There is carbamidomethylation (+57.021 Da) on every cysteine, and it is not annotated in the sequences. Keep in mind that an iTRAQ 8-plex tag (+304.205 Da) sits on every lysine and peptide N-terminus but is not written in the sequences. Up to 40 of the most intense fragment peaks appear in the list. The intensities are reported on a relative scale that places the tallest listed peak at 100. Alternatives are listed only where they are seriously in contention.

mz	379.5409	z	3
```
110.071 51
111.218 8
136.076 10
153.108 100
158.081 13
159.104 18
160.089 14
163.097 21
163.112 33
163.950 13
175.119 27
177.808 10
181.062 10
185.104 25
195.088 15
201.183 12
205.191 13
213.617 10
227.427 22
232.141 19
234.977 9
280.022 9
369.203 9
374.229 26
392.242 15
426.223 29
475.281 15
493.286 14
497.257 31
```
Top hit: STFAGHGR
ID confidence: 99%
Chemical formula: C42[13C]7H77N16[15N]O14 | Theoretical neutral mass: 1135.6041 Da | Precursor mass error: -2.8 ppm | Intensity explained: 43% | Neutral mass: 1135.601 Da
Fragment matches:
110.071  H immonium
175.119  y1
185.104  y3²⁺
195.088  internal GH
213.617  y4²⁺
232.141  y2
369.203  y3
392.242  b1
426.223  y4
475.281  b2-H2O
493.286  b2
497.257  y5

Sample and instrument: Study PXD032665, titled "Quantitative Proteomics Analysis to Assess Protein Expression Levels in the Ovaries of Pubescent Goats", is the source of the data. The biological source of the sample is Capra hircus. Cleaved with trypsin. The instrument was Q Exactive HF.